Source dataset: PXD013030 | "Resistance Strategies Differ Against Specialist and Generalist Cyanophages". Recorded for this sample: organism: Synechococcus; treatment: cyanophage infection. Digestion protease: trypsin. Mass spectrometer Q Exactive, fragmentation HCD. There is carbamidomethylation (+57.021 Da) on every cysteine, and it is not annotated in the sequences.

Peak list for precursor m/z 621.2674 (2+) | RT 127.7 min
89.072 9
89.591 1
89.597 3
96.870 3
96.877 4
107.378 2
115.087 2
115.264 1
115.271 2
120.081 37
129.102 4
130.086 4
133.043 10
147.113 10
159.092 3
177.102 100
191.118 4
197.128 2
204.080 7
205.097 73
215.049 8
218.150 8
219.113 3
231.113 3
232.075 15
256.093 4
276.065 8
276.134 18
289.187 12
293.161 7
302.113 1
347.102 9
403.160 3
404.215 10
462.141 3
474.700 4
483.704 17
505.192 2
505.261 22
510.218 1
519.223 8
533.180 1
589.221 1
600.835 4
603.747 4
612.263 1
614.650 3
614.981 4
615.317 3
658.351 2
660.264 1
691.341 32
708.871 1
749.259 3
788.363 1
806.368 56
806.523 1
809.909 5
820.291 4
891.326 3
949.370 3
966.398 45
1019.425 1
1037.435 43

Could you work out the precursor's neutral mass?
A neutral mass of 1240.520 Da follows from (m/z − 1.00728) × 2.

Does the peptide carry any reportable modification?
No.

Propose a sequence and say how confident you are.
GFACDWTDAAK
P(correct): 99%

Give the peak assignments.
a2 (177.102) | b2 (205.097) | y7 (806.368) | y8 (966.398) | y9 (1037.435) | F immonium (120.081) | y6 (691.341) | y5 (505.261) | b3 (276.134) | y8²⁺ (483.704) | int(AC) (232.075) | y3 (289.187) | y4 (404.215) | y1 (147.113) | C(cam) immonium (133.043) | int(ACD) (347.102) | y2 (218.150) | int(CD) (276.065) | y9²⁺ (519.223) | int(AC-CO) (204.080) | y8-H2O²⁺ (474.700) | y1-H2O (129.102) | int(FA-CO) (191.118) | y1-NH3 (130.086) | y8-NH3 (949.370) | W immonium (159.092) | int(CDW) (462.141) | int(FA) (219.113) | int(DWT) (403.160) | y9-H2O (1019.425) | y7-H2O (788.363) | y9-H2O²⁺ (510.218) | int(DW) (302.113) | b5-H2O (533.180) | precursor-H2O²⁺ (612.263)